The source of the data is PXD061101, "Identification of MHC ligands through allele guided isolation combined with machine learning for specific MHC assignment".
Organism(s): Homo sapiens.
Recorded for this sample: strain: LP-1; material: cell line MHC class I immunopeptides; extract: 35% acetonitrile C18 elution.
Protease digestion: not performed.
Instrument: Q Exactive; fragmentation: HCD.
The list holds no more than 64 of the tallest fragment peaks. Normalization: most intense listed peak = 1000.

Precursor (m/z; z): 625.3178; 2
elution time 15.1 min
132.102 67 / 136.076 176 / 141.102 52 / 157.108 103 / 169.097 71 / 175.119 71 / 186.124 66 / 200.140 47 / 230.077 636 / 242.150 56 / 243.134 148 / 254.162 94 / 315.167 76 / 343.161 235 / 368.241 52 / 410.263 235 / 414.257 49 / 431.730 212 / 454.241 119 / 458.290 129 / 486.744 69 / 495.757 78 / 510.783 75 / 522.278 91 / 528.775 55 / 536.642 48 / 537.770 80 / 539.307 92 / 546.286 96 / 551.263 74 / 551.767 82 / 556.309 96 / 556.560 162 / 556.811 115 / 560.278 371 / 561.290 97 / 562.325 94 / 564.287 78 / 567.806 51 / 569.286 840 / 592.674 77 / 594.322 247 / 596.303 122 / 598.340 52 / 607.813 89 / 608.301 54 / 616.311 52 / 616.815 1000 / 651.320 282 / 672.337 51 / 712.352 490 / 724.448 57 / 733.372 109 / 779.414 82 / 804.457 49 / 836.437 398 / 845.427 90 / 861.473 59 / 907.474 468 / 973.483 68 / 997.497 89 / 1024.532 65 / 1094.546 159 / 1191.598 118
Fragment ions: 175.119: y1 +R | 564.287: y4 +FQN | 651.320: y5 +S | 779.414: y6 +K | 836.437: y7 +G | 907.474: y8 +A | 454.241: y8^2+ | 510.783: y9^2+ +I | 567.806: y10^2+ +N | 230.077: b2 +DN | 343.161: b3 +I | 157.108: y1-H2O | 315.167: a3 | 616.311: precursor-H2O^2+ | 242.150: int IAG
Likeliest peptide: DNIAGKSFQNR
Assignment confidence: 99%
Modifications: none; Calculated monoisotopic mass: 1248.6211 Da; Precursor mass error: -0.0 ppm; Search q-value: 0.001; From protein: N-acetylglucosamine-1-phosphotransferase subunits alpha/beta (GNPTAB, Q3T906); Residues the ladder does not order: F8-N10